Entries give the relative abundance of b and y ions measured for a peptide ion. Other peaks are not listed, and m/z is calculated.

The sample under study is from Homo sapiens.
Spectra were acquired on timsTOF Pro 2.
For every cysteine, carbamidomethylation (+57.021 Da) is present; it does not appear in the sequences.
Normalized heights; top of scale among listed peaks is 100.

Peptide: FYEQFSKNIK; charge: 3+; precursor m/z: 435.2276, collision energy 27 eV
<peaks>
- 311.14: 86.6 (b2)
- 374.24: 61.6 (y3)
- 432.75: 65.1 (y7++)
- 497.27: 89.0 (y8++)
- 502.33: 57.0 (y4)
- 568.24: 68.0 (b4)
- 578.80: 94.2 (y9++)
- 589.37: 94.2 (y5)
- 715.31: 25.0 (b5)
- 736.44: 61.0 (y6)
- 864.49: 100.0 (y7)
- 993.54: 57.0 (y8)
</peaks>

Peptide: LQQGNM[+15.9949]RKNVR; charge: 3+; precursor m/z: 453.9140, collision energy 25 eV
<peaks>
- 242.15: 26.3 (b2)
- 495.77: 36.3 (y8++)
- 559.80: 100.0 (y9++)
- 623.83: 85.0 (y10++)
- 819.46: 29.0 (y6)
- 844.41: 8.9 (b7)
- 933.50: 28.8 (y7)
- 972.50: 25.3 (b8)
- 990.53: 6.2 (y8)
- 1118.58: 14.5 (y9)
</peaks>

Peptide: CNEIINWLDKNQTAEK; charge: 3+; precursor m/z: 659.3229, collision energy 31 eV
<peaks>
- 275.08: 35.5 (b2)
- 276.16: 18.2 (y2)
- 347.19: 30.5 (y3)
- 404.12: 83.0 (b3)
- 448.24: 28.4 (y4)
- 467.24: 35.2 (y8++)
- 517.21: 22.6 (b4)
- 523.78: 34.9 (y9++)
- 616.82: 51.3 (y10++)
- 630.29: 2.9 (b5)
- 673.84: 36.4 (y11++)
- 690.34: 48.4 (y6)
- 730.38: 100.0 (y12++)
- 744.33: 19.9 (b6)
- 786.92: 41.1 (y13++)
- 818.44: 25.2 (y7)
- 850.91: 29.0 (b14++)
- 851.44: 26.4 (y14++)
- 908.47: 34.6 (y15++)
- 915.43: 29.3 (b15++)
- 930.41: 26.1 (b7)
- 933.46: 22.3 (y8)
- 1043.50: 22.6 (b8)
- 1046.55: 8.8 (y9)
- 1232.63: 39.9 (y10)
- 1346.67: 33.1 (y11)
</peaks>

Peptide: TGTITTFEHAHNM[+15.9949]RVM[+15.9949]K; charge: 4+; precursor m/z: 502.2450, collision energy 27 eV
<peaks>
- 373.21: 31.3 (b4)
- 474.23: 59.8 (y7++)
- 509.75: 73.2 (y8++)
- 549.32: 39.7 (y4)
- 575.30: 62.5 (b6)
- 578.28: 64.8 (y9++)
- 642.80: 58.6 (y10++)
- 696.35: 60.9 (y5)
- 716.33: 5.6 (y11++)
- 766.86: 69.8 (y12++)
- 810.40: 65.4 (y6)
- 817.38: 100.0 (y13++)
- 873.92: 55.3 (y14++)
- 947.45: 41.3 (y7)
- 1018.49: 19.6 (y8)
- 1310.61: 5.0 (b12)
</peaks>